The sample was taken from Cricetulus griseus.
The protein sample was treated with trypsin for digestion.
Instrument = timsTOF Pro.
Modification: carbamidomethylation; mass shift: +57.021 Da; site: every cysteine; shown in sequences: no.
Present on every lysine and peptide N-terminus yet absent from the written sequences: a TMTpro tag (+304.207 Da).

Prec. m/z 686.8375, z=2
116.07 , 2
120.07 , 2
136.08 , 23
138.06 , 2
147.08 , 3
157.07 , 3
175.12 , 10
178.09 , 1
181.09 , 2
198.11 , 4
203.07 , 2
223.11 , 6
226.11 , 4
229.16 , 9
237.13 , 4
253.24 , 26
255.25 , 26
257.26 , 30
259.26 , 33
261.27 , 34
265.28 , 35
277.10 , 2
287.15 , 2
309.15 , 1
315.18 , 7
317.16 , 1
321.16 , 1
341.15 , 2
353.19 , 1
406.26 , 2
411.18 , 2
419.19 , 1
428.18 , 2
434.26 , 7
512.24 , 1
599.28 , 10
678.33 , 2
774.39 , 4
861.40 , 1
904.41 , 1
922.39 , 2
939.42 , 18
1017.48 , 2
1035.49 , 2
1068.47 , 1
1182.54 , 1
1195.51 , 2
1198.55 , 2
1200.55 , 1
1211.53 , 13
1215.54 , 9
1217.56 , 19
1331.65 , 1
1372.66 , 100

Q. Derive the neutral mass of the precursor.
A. 1371.660 Da, the result of (m/z minus 1.00728) times 2.

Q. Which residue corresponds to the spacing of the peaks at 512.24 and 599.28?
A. The difference is 87.04, which corresponds to serine (S), residue mass 87.03.

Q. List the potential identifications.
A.
- EPQDSSSYR (very high, 99%)

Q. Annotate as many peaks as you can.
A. y(1) (175.12) | y(4) (512.24) | y(5) (599.28) | y(8) (939.42) | b(1) (434.26) | b(4) (774.39) | b(7) (1035.49) | b(8) (1198.55) | y(2)-NH3 (321.16) | y(8)-NH3 (922.39) | b(7)-H2O (1017.48) | a(1) (406.26) | parent-NH3++ (678.33) | parent (1372.66) | Imm-Y (136.08)

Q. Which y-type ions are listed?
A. y1, y4, y5 and y8.

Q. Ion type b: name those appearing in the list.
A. b1, b4, b7 and b8.

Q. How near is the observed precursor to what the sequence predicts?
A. Expected m/z 686.8368; deviation +1.0 ppm.

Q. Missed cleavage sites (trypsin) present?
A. Count: 0.